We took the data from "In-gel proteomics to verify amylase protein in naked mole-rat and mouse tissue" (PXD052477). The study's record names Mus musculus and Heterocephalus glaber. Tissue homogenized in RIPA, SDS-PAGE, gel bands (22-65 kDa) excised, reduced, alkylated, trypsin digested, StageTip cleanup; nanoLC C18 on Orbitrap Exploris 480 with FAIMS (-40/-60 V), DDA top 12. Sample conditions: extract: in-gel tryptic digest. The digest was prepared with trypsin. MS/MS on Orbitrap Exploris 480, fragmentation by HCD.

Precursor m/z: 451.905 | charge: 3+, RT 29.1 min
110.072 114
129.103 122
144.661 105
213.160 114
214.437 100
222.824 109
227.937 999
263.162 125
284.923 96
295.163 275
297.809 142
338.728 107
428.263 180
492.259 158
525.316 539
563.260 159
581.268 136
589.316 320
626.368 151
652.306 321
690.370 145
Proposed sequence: AEHGSVALPAVM[Oxidation]R
Est. probability: 90%
Lower-ranked matches: none found
Modified residues: oxidation on M12; Elemental formula: C57H96N18O18S; Intensity explained: 52%; Cleavages seen: 4 of 12; Precursor neutral mass: 1352.693 Da; Order not shown by the fragments: A1-V6, A10-R13
Fragment matches: 492.259: y4+, 589.316: y5+, 295.163: y5++, 581.268: b6+, 652.306: b7+, 428.263: y4-CH4SO+, 525.316: y5-CH4SO+, 263.162: y5-CH4SO++, 563.260: b6-H2O+, 110.072: imm H